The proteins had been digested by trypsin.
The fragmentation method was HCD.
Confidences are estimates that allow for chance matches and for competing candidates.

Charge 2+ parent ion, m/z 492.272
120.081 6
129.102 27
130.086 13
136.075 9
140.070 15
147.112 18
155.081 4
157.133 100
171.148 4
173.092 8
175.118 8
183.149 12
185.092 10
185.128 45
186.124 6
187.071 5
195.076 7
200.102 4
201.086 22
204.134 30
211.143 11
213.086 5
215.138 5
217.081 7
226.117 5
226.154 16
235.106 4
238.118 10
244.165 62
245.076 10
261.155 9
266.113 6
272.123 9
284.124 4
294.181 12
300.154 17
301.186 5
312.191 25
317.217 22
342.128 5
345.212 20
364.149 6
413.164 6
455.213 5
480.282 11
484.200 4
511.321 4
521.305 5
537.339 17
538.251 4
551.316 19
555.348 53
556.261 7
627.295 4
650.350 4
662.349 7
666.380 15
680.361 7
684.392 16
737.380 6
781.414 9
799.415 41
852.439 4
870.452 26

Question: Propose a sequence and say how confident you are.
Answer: LADQ(deam)PLTPK (prob. 99%)

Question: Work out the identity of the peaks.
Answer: 147.112 (y1); 244.165 (y2); 345.212 (y3); 555.348 (y5); 684.392 (y6); 799.415 (y7); 870.452 (y8); 185.128 (b2); 300.154 (b3); 129.102 (y1-H2O); 130.086 (y1-NH3); 226.154 (y2-H2O); 537.339 (y5-H2O); 666.380 (y6-H2O); 781.414 (y7-H2O); 852.439 (y8-H2O); 157.133 (a2); 183.149 (int. PL-CO); 187.071 (int. AD); 211.143 (int. PL); 215.138 (int. LT); 217.081 (int. DQ(deam)-CO); 245.076 (int. DQ(deam)); 294.181 (int. PLT-H2O); 312.191 (int. PLT); 342.128 (int. DQ(deam)P); 413.164 (int. ADQ(deam)P); 455.213 (int. DQ(deam)PL)

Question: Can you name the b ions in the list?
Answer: b2 and b3.

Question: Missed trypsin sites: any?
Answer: Zero missed sites.